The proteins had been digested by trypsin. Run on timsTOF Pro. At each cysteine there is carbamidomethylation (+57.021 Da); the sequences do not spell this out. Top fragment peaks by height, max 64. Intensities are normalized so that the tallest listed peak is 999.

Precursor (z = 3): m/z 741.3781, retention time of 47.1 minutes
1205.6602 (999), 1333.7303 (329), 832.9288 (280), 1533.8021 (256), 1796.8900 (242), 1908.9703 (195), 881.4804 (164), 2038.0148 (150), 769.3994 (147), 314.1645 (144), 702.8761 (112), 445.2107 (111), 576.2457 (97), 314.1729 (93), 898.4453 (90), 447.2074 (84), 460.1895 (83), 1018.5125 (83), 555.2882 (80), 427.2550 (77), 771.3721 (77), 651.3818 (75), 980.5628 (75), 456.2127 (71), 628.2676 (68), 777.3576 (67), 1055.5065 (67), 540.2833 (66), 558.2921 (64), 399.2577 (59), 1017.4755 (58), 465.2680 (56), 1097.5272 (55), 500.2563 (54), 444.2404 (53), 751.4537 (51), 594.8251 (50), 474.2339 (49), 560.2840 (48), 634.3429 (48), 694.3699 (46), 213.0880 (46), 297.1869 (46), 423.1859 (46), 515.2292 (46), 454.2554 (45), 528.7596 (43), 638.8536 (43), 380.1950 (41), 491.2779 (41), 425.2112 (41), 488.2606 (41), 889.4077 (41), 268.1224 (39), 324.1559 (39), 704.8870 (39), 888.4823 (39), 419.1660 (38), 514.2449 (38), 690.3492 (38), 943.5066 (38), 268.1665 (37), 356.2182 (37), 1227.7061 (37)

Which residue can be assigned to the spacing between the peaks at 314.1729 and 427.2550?
The two peaks differ by 113.0821; this matches leucine or isoleucine (L/I), residue mass 113.0841.

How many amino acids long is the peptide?
22 residues in total.

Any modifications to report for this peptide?
No.

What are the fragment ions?
456.2127 y4 | 555.2882 y5 | 881.4804 y8 | 980.5628 y9 | 1205.6602 y12 | 638.8536 y13^2 | 1333.7303 y14 | 702.8761 y15^2 | 1533.8021 y16 | 832.9288 y17^2 | 898.4453 y18^2 | 1908.9703 y19 | 2038.0148 y20 | 314.1729 b3 | 427.2550 b4 | 558.2921 b5 | 889.4077 b8 | 1017.4755 b10 | 594.8251 y12-17^2 | 694.3699 y15-17^2 | 540.2833 b5-18 | 399.2577 a4 | 445.2107 internal-AELM

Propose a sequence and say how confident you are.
{"LAELMMEAGAPAGVLNVVHGDK": "99%"}